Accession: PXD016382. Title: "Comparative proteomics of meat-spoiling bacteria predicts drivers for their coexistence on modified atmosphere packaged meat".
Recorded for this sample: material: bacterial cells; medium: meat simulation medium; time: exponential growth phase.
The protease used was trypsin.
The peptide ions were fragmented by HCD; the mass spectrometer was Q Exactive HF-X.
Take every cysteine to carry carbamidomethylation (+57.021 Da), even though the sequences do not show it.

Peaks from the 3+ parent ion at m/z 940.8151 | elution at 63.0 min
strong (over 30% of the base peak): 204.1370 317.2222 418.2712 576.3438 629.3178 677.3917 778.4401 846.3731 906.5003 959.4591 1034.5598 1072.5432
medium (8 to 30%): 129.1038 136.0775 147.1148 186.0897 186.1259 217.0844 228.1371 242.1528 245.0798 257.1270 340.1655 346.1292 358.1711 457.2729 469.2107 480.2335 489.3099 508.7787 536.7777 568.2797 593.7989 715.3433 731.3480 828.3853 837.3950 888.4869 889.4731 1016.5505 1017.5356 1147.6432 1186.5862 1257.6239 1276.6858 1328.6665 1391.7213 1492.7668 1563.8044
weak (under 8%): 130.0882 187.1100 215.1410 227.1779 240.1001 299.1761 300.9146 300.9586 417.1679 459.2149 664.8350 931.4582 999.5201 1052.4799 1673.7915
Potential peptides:
  TTHEVYDILNAATDEIQQTTSATIGK	99%
PTMs: none; Explained intensity: 95%; Backbone bonds with an ion: 23 of 25; Order not shown by the fragments: T1-H3
Interpreted peaks:
m/z 147.1148: y1
m/z 204.1370: y2
m/z 317.2222: y3
m/z 418.2712: y4
m/z 489.3099: y5
m/z 576.3438: y6
m/z 677.3917: y7
m/z 778.4401: y8
m/z 906.5003: y9
m/z 1034.5598: y10
m/z 1147.6432: y11
m/z 1276.6858: y12
m/z 1391.7213: y13
m/z 1492.7668: y14
m/z 1563.8044: y15
m/z 340.1655: b3
m/z 469.2107: b4
m/z 568.2797: b5
m/z 731.3480: b6
m/z 846.3731: b7
m/z 959.4591: b8
m/z 480.2335: b8(2+)
m/z 1072.5432: b9
m/z 536.7777: b9(2+)
m/z 1186.5862: b10
m/z 593.7989: b10(2+)
m/z 1257.6239: b11
m/z 629.3178: b11(2+)
m/z 1328.6665: b12
m/z 664.8350: b12(2+)
m/z 1673.7915: b15
m/z 837.3950: b15(2+)
m/z 129.1038: y1-H2O
m/z 130.0882: y1-NH3
m/z 186.1259: y2-H2O
m/z 187.1100: y2-NH3
m/z 888.4869: y9-H2O
m/z 889.4731: y9-NH3
m/z 1016.5505: y10-H2O
m/z 1017.5356: y10-NH3
m/z 508.7787: y10-H2O(2+)
m/z 828.3853: b15-H2O(2+)
m/z 931.4582: a8
m/z 186.0897: int(NA)
m/z 215.1410: int(TI)
m/z 217.0844: int(TD)
m/z 227.1779: int(IL)
m/z 228.1371: int(LN)
m/z 242.1528: int(IQ)
m/z 245.0798: int(DE)
m/z 257.1270: int(QQ)
m/z 299.1761: int(LNA)
m/z 346.1292: int(TDE)
m/z 417.1679: int(ATDE)
m/z 459.2149: int(TDEI)
m/z 136.0775: imm. Y